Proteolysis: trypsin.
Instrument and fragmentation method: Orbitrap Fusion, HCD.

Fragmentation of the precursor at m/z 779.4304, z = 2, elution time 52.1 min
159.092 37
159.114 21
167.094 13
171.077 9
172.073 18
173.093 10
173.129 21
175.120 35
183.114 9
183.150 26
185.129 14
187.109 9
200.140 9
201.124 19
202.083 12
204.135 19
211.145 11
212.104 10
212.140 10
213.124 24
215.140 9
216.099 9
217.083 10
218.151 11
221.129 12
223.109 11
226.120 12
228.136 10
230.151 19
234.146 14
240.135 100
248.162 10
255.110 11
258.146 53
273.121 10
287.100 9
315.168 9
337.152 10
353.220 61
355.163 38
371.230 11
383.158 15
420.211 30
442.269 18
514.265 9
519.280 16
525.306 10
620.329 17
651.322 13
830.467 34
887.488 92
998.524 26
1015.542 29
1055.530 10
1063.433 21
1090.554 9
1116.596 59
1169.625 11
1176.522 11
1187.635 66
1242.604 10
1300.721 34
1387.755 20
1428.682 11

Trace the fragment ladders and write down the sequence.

With m/z 779.4304 and charge 2+, the precursor has a neutral mass of 1556.846 Da.

The y series is read from the C-terminus and starts from water plus a proton (19.018):
y2 204.135: +185.117 = perhaps G + K (order unknown)
y4 420.211: +216.076 = perhaps C + L/I, or D + T, or E + S (order unknown)
y5 519.280: +99.069 = V
y6 620.329: +101.049 = T
y8 830.467: +210.138 = perhaps L/I + P (order unknown)
y9 887.488: +57.021 = G
y10 1015.542: +128.054 = Q
y11 1116.596: +101.054 = T
y12 1187.635: +71.039 = A
y13 1300.721: +113.086 = L/I
y14 1387.755: +87.034 = S
Beyond the last y ion, up to the whole peptide (MH+): 170.10 = perhaps A + V, or G + L/I (order unknown)

The b-ion series, read from the N-terminus, with a start of 1.007 (one proton):
b2 258.146: +257.139 = perhaps E + K, or R + T (order unknown)
b3 371.230: +113.084 = L/I
b4 442.269: +71.039 = A

What the steps support is [170.10 Da]SLATQG[210.138 Da]TV[216.076 Da][185.117 Da]; they leave the rest open. Each L may be isoleucine.

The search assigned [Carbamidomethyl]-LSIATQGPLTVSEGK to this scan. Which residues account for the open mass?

The gap of 170.10 is [Carbamidomethyl]-L, calculated 170.106.
The gap of 210.138 is PL, calculated 210.137.
The gap of 216.076 is SE, calculated 216.075.
The gap of 185.117 is GK, calculated 185.116.
Calculated mass 1556.841 Da; observed 1556.846 Da.

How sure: highly likely
Fragment annotation: y2 (204.135); y4 (420.211); y5 (519.280); y6 (620.329); y8 (830.467); y9 (887.488); y10 (1015.542); y11 (1116.596); y12 (1187.635); y13 (1300.721); y14 (1387.755); b2 (258.146); b3 (371.230); b4 (442.269); y2-NH3 (187.109); y3-H2O (315.168); y10-NH3 (998.524); y12-H2O (1169.625); b2-H2O (240.135); b3-H2O (353.220); b5-H2O (525.306); a2 (230.151); internal-AT (173.093); internal-SI-CO (173.129); internal-SI-H2O (183.114); internal-PL-CO (183.150); internal-IA (185.129); internal-SI (201.124); internal-PL (211.145); internal-LT (215.140); internal-SE (217.083)